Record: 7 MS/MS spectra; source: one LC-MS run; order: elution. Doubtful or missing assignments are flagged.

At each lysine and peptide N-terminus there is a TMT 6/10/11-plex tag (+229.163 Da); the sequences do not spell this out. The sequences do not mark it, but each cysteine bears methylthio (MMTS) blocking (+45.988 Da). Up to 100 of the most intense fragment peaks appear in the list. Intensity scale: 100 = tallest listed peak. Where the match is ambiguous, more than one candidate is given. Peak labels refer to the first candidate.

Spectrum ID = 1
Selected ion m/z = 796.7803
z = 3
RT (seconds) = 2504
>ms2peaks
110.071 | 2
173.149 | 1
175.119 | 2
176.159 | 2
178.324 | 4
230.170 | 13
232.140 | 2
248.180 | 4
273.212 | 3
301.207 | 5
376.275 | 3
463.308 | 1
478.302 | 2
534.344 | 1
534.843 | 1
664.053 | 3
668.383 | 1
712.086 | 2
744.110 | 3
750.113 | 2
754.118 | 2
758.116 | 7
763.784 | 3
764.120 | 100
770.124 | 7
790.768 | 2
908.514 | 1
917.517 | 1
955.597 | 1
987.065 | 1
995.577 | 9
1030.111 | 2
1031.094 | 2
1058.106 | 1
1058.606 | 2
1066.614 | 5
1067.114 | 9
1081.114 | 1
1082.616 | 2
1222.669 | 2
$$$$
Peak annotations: y1 (175.119), y2 (232.140), b1 (301.207), b5 (955.597), b5(2+) (478.302), b6(2+) (534.843), y6-H3PO4 (908.514), y10-H3PO4 (1222.669), y11-H3PO4(2+) (668.383), y15-H3PO4(2+) (995.577), b14-H3PO4(2+) (1030.111), a1 (273.212), precursor-H3PO4(3+) (764.120), precursor-H2O(3+) (790.768), whole tag (230.170)
Top candidate: APAKELGASVS[Phospho]KYSGR, 0.40; alternatively APAKELGASVSKYS[Phospho]GR, 0.40; alternatively APAKELGAS[Phospho]VSKYSGR, 0.05
The peaks do not settle the modification site.
Protein match: Junctophilin-1 (Jph1, Q9ET80); Position in protein: 519-534

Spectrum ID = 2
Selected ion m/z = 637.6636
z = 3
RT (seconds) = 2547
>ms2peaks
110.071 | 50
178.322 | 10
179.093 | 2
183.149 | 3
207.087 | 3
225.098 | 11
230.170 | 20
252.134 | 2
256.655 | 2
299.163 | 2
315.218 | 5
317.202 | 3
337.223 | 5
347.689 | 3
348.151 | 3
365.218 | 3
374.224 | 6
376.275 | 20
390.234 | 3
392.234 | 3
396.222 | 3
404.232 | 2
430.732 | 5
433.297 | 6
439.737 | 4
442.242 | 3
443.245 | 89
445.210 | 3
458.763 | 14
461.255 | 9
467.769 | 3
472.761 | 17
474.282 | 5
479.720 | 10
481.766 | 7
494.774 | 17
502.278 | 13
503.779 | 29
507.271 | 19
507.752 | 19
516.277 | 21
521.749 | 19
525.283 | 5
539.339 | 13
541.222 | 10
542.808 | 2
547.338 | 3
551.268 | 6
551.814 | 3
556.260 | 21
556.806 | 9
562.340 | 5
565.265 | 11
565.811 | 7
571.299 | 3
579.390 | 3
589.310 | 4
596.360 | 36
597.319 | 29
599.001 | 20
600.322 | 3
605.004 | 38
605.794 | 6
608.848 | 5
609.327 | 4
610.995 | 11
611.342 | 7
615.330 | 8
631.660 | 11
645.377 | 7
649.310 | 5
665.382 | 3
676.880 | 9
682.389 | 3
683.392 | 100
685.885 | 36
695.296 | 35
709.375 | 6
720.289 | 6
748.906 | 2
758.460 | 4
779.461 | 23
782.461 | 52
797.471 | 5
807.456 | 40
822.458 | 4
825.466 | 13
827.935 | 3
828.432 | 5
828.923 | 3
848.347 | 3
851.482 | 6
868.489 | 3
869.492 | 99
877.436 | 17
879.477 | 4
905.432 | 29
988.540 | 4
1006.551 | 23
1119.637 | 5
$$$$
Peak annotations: y1 (376.275), y2 (539.339), y3 (596.360), y4 (683.392), y5 (782.461), y6 (869.492), y7 (1006.551), y7(2+) (503.779), y8 (1119.637), y9(2+) (608.848), y11(2+) (685.885), b1 (317.202), b2 (374.224), b3 (541.222), b5 (695.296), b7 (905.432), b8(2+) (521.749), b9(2+) (565.265), y4-H2O (665.382), y6-H2O (851.482), y7-H2O (988.540), y7-H2O(2+) (494.774), y8-NH3(2+) (551.814), y11-H2O(2+) (676.880), y13-H3PO4(2+) (748.906), b3-H3PO4 (443.245), b5-H3PO4 (597.319), b7-H3PO4 (807.456), b8-H3PO4(2+) (472.761), b9-H3PO4(2+) (516.277), b9-H2O(2+) (556.260), b10-H3PO4(2+) (565.811), b10-H2O(2+) (605.794), b11-H3PO4(2+) (609.327), b11-H2O(2+) (649.310), a7 (877.436), precursor-H3PO4(3+) (605.004), precursor-H2O(3+) (631.660), int. HS-H2O (207.087), int. HS (225.098), int. PGP (252.134), int. PGPL (365.218), int. PGPLH (502.278), int. PGPLHS (589.310), imm. H (110.071), whole tag (230.170)
Top candidate: SGS[Phospho]PGPLHSVSGYK, 0.99
Protein match: RNA-binding protein 20 (Rbm20, Q3UQS8); Position in protein: 726-739

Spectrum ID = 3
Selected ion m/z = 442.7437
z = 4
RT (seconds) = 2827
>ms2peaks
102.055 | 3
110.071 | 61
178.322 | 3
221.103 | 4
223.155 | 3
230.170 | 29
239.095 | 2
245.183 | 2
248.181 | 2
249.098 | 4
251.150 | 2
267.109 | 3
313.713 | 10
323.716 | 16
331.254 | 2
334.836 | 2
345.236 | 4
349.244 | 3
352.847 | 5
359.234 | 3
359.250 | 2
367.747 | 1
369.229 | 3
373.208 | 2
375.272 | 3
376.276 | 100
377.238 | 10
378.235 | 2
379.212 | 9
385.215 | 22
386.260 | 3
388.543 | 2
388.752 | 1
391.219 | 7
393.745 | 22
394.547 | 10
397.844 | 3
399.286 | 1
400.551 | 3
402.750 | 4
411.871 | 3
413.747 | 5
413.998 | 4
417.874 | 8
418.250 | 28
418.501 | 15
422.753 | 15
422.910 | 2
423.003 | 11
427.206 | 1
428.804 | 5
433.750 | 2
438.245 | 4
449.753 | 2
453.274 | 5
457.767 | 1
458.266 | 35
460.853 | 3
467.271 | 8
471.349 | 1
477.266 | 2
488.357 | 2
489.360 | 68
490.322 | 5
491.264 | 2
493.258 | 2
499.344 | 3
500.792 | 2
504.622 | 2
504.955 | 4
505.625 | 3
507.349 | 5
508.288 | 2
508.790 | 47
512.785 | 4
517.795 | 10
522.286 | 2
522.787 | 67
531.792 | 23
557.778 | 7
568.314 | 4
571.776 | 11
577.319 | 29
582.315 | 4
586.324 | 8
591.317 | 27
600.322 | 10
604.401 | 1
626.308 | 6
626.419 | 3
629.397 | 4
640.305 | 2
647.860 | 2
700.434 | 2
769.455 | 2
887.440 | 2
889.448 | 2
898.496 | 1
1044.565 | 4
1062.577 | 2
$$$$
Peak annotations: y1 (376.276), y2 (489.360), y2(2+) (245.183), y3 (626.419), y3(2+) (313.713), y4(2+) (378.235), b1 (377.238), b2 (490.322), b3(2+) (323.716), b4(2+) (359.234), b7(2+) (571.776), b8(2+) (640.305), b8(3+) (427.206), y1-NH3 (359.250), y2-H2O (471.349), y4-H2O(2+) (369.229), y5-H2O(2+) (433.750), y6-H3PO4(2+) (477.266), y7-H3PO4(2+) (512.785), b3-NH3 (629.397), b4-NH3 (700.434), b5-H3PO4(2+) (393.745), b6-H3PO4(2+) (458.266), b7-H3PO4 (1044.565), b7-H3PO4(2+) (522.787), b8-H3PO4(2+) (591.317), b9-H3PO4(2+) (647.860), a1 (349.244), precursor-H3PO4(4+) (418.250), precursor-H2O(4+) (438.245), int. HL-CO (223.155), int. EH-H2O (249.098), int. HL (251.150), int. EH (267.109), imm. E (102.055), imm. H (110.071), whole tag (230.170), precursor-H3PO4(4+) isotope (418.501)
Top candidate: FLRAS[Phospho]EEHLK, 0.99

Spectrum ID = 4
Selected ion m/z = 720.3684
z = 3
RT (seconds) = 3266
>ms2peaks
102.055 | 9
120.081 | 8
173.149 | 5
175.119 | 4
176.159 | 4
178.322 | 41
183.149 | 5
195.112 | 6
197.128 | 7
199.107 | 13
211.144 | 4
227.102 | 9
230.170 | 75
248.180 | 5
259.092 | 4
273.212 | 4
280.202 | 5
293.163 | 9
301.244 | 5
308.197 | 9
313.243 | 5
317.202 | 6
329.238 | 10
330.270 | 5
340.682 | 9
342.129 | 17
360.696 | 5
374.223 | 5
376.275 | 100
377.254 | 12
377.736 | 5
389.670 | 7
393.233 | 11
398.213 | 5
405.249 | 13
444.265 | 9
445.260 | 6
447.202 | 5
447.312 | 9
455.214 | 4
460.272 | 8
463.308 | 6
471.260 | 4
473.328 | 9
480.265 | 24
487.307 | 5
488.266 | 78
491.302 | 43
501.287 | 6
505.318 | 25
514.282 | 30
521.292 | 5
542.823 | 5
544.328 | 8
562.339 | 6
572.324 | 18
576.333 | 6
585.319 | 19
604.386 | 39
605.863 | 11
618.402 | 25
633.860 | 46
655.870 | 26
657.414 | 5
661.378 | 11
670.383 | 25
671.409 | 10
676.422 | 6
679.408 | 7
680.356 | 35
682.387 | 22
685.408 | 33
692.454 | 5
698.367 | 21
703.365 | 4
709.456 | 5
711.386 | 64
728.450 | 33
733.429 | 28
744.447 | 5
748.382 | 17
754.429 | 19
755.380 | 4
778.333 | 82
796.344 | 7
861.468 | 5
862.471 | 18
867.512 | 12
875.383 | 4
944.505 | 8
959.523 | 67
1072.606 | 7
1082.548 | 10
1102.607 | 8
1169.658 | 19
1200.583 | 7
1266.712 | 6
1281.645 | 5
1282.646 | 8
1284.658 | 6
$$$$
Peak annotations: y1 (376.275), y2 (505.318), y3 (618.402), y4 (733.429), y5 (862.471), y6 (959.523), y6(2+) (480.265), y7 (1072.606), y8 (1169.658), y9 (1266.712), y9(2+) (633.860), y10(2+) (682.387), b1 (317.202), b2 (445.260), b5 (796.344), b9 (1200.583), y2-H2O (487.307), y6-H2O(2+) (471.260), y8-H2O(2+) (576.333), b3-H3PO4 (514.282), b5-H3PO4 (698.367), b5-H2O (778.333), b6-H2O (875.383), b9-H3PO4 (1102.607), int. PPL (308.197), int. PED (342.129), int. PPPL (405.249), int. LPED (455.214), imm. E (102.055), whole tag (230.170)
Top candidate: SQS[Phospho]PSPPPLPEDLEK, 0.90
Protein match: Apoptotic chromatin condensation inducer in the nucleus (Acin1, Q9JIX8); Position in protein: 387-401

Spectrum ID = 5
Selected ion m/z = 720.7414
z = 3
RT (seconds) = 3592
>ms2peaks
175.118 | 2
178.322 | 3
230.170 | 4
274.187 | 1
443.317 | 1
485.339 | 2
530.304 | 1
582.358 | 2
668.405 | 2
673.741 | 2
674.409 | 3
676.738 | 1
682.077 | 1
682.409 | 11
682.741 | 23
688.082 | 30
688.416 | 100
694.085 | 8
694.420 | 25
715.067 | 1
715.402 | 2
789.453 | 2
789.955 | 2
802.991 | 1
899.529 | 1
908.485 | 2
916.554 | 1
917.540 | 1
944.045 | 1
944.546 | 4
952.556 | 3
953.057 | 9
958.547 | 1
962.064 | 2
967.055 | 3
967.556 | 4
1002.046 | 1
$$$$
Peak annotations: y1 (175.118), y5 (530.304), y8(2+) (582.358), b2 (485.339), y12-H3PO4(2+) (789.453), b6-H3PO4 (899.529), b13-H3PO4(2+) (944.546), precursor-H3PO4(3+) (688.082), precursor-NH3(3+) (715.067), whole tag (230.170), precursor-NH3(3+) isotope (715.402), y12-H3PO4(2+) isotope (789.955)
Top candidate: VRPTFS[Phospho]KYLALNGR, 0.60; alternatively VRPT[Phospho]FSKYLALNGR, 0.25; alternatively none of these, 0.15
The peaks do not settle the modification site.
Protein match: Myotilin (Myot, Q9JIF9); Position in protein: 454-467

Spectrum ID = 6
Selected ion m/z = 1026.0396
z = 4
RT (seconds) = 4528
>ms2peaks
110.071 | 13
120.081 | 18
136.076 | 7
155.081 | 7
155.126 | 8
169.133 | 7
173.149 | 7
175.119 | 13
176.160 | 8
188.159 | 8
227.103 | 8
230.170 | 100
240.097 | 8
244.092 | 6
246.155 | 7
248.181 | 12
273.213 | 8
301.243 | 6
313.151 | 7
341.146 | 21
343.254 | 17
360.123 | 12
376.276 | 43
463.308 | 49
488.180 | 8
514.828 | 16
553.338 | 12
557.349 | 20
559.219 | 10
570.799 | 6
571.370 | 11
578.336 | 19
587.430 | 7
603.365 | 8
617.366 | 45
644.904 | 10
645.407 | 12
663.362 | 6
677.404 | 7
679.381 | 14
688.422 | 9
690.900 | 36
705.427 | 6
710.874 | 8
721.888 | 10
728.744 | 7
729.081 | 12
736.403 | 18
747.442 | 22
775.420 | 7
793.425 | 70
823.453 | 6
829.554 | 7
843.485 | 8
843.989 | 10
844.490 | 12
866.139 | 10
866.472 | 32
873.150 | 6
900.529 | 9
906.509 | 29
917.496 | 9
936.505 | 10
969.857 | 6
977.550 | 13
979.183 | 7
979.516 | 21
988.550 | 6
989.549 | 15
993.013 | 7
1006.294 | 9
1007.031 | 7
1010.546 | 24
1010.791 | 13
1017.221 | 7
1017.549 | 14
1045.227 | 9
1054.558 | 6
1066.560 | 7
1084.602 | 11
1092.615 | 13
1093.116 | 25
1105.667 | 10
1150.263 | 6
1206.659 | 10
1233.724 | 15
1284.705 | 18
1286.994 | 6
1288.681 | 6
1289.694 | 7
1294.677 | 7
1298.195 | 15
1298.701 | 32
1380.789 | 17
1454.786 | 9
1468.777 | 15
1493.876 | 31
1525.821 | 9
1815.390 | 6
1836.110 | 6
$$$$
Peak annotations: y1 (376.276), y2 (463.308), y3 (578.336), y4 (679.381), y5 (736.403), y6 (793.425), y7 (906.509), b1 (343.254), b3 (557.349), b5(2+) (514.828), b6(2+) (571.370), b7(2+) (644.904), b8(2+) (688.422), b10(2+) (843.485), b14(2+) (1092.615), b14(3+) (728.744), b18(2+) (1298.195), b22(3+) (979.183), y6-H2O (775.420), y8-CH4SO (989.549), b18-NH3(2+) (1289.694), int. GGE (244.092), int. PGGE (341.146), imm. F (120.081), imm. Y (136.076), whole tag (230.170), b7(2+) isotope (645.407), b14(3+) isotope (729.081), b10(2+) isotope (843.989), b10(2+) 2nd isotope (844.490), b22(3+) isotope (979.516), b14(2+) isotope (1093.116), b18(2+) isotope (1298.701)
Top candidate: LVDKNIFSFYLNRDPEGQPGGELM[Oxidation]LGGTDSK, 0.99

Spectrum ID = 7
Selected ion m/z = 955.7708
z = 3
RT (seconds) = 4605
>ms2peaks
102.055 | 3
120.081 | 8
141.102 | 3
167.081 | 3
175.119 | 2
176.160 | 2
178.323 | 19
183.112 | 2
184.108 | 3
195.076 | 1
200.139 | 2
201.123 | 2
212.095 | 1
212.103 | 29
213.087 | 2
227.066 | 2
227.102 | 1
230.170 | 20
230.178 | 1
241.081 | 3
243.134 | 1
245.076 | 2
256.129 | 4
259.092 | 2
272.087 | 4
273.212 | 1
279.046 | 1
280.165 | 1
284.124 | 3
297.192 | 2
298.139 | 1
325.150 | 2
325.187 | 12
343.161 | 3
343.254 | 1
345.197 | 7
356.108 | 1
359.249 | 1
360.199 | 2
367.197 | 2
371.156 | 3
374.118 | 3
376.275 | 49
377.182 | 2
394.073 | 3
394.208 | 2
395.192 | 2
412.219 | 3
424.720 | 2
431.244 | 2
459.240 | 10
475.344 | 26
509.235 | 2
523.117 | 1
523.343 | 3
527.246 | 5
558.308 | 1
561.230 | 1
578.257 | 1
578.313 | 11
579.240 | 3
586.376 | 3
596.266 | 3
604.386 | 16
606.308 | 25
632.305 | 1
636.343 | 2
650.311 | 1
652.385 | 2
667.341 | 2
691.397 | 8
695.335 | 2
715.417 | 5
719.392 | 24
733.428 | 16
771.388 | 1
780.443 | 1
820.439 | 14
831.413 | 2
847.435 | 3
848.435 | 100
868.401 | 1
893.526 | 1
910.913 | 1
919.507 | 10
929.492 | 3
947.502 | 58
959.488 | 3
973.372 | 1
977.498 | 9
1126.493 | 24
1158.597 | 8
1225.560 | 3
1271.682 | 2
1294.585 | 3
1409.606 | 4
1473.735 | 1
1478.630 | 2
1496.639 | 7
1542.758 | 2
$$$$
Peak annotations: y1 (376.275), y2 (475.344), y3 (604.386), y4 (733.428), y6 (977.498), y7 (1126.493), y8 (1225.560), b1 (345.197), b2 (459.240), b3 (606.308), b4 (719.392), b5 (848.435), b6 (947.502), b8 (1158.597), b9 (1271.682), b11 (1473.735), y1-NH3 (359.249), y3-H2O (586.376), y4-H2O (715.417), y6-H2O (959.488), y9-H3PO4 (1294.585), y10-H3PO4 (1409.606), y11-H3PO4 (1496.639), y14-H3PO4(2+) (910.913), b5-NH3 (831.413), b6-H2O (929.492), b12-H3PO4 (1542.758), a2 (431.244), a3 (578.313), a4 (691.397), a5 (820.439), a6 (919.507), int. LS-H2O (183.112), int. PN-CO (184.108), int. LS (201.123), int. PN (212.103), int. ED-H2O (227.066), int. EE-H2O (241.081), int. LE (243.134), int. ED (245.076), int. EE (259.092), int. CE (279.046), int. PNL (325.187), int. EDE-H2O (356.108), int. EDE (374.118), int. CED (394.073), int. PNLS (412.219), int. CEDE (523.117), int. PNLSD (527.246), imm. E (102.055), imm. F (120.081), whole tag (230.170)
Top candidate: DNFLEVPNLSDS[Phospho]VCEDEEVK, 0.90; alternatively DNFLEVPNLS[Phospho]DSVCEDEEVK, 0.05
The peaks do not settle the modification site.
Protein match: Protein phosphatase 1 regulatory subunit 3A (Ppp1r3a, Q99MR9); Position in protein: 13-32

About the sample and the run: This one is from Mus musculus. Recorded for this sample: strain: C57BL/6J; material: quadriceps muscle; extract: TiO2 phosphopeptide enrichment (acetyl-lysine flow-through); sex: female; mixed groups: young, aged, aged + Corylin, pooled reference. Cleavage enzyme: trypsin. Data acquired on Orbitrap Fusion Lumos.